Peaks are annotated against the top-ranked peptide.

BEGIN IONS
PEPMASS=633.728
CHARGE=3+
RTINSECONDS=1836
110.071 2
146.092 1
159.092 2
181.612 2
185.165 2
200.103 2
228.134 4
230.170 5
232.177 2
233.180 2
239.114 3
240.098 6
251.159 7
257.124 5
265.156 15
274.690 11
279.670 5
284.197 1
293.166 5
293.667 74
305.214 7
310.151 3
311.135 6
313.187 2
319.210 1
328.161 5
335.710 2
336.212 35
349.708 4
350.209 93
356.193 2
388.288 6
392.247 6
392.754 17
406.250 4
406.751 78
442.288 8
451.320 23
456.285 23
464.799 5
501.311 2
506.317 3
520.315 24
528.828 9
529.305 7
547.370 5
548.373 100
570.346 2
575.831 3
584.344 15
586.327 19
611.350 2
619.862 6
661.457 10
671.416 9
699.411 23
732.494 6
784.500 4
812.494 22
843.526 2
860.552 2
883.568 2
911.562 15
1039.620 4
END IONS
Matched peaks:
451.320  y_1 +K[TMTpro]
548.373  y_2 +P
274.690  y_2++
661.457  y_3 +L
732.494  y_4 +A
860.552  y_5 +Q
392.247  b_1 +[TMTpro]-S
529.305  b_2 +H
265.156  b_2++
586.327  b_3 +G
293.667  b_3++
699.411  b_4 +L
350.209  b_4++
812.494  b_5 +L
406.751  b_5++
911.562  b_6 +V
456.285  b_6++
1039.620  b_7 +Q
520.315  b_7++
584.344  b_8++ +Q
619.862  b_9++ +A
843.526  y_5-NH3
575.831  b_8-NH3++
611.350  b_9-NH3++
501.311  a_2
671.416  a_4
784.500  a_5
883.568  a_6
200.103  internal QA
228.134  internal VQ
257.124  internal QQ
284.197  internal GLL
313.187  internal QAL
328.161  internal QQA
356.193  internal VQQ
110.071  imm H
305.214  intact tag
Best hit: [TMTpro]-SHGLLVQQALPK[TMTpro]
Match confidence: confident
Mods: a TMTpro tag on the N-terminus and a TMTpro tag on K12
Molecular formula: C74[13C]14H149N19[15N]4O22
Calculated monoisotopic mass: 1898.1599 Da
Source protein: Cytosolic 5'-nucleotidase 3A (NT5C3A, Q9H0P0)
Taxon: Homo sapiens
Residues whose order the peaks leave open: none

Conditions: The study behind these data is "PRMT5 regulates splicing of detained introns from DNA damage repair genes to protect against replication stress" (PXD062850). Origin (species): Homo sapiens. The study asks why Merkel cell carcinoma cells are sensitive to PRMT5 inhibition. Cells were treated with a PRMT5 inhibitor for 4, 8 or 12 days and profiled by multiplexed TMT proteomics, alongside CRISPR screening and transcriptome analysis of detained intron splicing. Urea lysis, reduction and alkylation, chloroform-methanol precipitation, LysC/trypsin digestion, TMT labelling, basic pH reversed-phase fractionation (96 concatenated to 24, 12 analysed), LC-MS/MS on Orbitrap Eclipse. The sample: material: Merkel cell carcinoma cells. The sample was digested using trypsin. Fragmentation by HCD; spectra measured on Orbitrap Eclipse.